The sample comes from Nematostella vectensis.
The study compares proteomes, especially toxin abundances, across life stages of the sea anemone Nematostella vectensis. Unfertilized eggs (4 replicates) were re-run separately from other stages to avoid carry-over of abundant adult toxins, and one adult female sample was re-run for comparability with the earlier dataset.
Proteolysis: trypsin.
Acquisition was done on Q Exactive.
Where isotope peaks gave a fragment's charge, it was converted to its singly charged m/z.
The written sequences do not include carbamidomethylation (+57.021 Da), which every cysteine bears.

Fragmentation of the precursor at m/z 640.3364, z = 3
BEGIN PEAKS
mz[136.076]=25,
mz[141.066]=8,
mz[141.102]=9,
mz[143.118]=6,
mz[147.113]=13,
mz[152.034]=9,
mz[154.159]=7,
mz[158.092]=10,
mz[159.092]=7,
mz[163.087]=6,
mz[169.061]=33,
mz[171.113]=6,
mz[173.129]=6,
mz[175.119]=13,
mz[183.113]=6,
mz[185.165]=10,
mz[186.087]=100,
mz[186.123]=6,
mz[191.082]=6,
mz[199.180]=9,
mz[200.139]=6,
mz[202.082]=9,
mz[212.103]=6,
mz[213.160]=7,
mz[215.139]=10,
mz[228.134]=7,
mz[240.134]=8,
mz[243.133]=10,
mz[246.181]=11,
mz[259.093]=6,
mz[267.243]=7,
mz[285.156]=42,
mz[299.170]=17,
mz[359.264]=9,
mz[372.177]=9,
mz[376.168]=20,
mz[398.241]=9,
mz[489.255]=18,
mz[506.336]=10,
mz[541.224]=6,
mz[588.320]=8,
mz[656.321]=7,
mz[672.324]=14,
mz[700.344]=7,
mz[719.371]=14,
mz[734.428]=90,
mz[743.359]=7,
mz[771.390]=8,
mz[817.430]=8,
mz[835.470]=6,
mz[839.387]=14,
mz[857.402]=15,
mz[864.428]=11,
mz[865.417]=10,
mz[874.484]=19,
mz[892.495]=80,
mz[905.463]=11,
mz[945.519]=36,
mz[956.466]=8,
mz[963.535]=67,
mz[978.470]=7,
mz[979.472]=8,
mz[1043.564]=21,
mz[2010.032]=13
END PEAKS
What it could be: {"GQVLEESNVAGTPMFIVK": "almost certain, 99%"}
Modified residues: none | Formula: C85H139N21O27S | Calculated monoisotopic mass: 1917.9870 Da | Intensity explained: 71% | Bonds covered: 14 of 17 | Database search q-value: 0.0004 | Measured neutral mass: 1917.987 Da | Order taken from the database: G1-Q2, P13-M14
Assigned peaks: 147.113 (y1); 246.181 (y2); 359.264 (y3); 506.336 (y4); 734.428 (y6); 835.470 (y7); 892.495 (y8); 963.535 (y9); 186.087 (b2); 285.156 (b3); 398.241 (b4); 656.321 (b6); 743.359 (b7); 857.402 (b8); 956.466 (b9); 874.484 (y8-H2O); 945.519 (y9-H2O); 169.061 (b2-NH3); 839.387 (b8-H2O); 158.092 (a2); 143.118 (VA-CO internal); 171.113 (VA internal); 185.165 (VL-CO internal); 200.139 (QV-CO internal); 202.082 (SN internal); 213.160 (VL internal); 215.139 (LE-CO internal); 228.134 (QV internal); 243.133 (LE internal); 259.093 (EE internal); 372.177 (LEE internal); 376.168 (PMF internal); 489.255 (PMFI internal); 588.320 (PMFIV internal)